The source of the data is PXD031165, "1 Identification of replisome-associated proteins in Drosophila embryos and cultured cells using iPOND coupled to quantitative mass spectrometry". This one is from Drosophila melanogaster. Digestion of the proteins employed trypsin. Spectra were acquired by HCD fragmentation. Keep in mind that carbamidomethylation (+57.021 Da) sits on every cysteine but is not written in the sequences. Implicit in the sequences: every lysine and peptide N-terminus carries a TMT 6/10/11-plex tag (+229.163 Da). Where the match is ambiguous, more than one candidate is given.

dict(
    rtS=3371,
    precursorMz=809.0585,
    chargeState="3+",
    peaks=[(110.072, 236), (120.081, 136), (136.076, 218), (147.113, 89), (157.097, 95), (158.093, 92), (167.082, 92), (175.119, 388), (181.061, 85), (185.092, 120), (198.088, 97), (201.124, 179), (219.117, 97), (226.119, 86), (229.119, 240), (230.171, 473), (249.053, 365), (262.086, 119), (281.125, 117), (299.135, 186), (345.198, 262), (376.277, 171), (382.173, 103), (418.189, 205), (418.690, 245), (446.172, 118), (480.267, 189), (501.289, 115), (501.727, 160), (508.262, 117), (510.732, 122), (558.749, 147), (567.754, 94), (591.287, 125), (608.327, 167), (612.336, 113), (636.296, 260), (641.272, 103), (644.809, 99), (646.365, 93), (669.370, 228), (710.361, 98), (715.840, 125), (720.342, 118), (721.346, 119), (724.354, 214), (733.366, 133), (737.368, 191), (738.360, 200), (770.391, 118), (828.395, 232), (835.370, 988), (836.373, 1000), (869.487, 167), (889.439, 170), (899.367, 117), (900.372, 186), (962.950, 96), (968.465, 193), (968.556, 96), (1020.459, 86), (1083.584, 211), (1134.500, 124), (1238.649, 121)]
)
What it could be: {"AAEPGDSRVTEDGINCTFTR": 0.60}
Assigned peaks: [(120.081, "immonium F"), (158.093, "y1-NH3+"), (175.119, "y1+"), (230.171, "tag ion"), (501.289, "b3+"), (770.391, "b6+"), (828.395, "y14++"), (962.950, "y17++"), (968.465, "y8+")]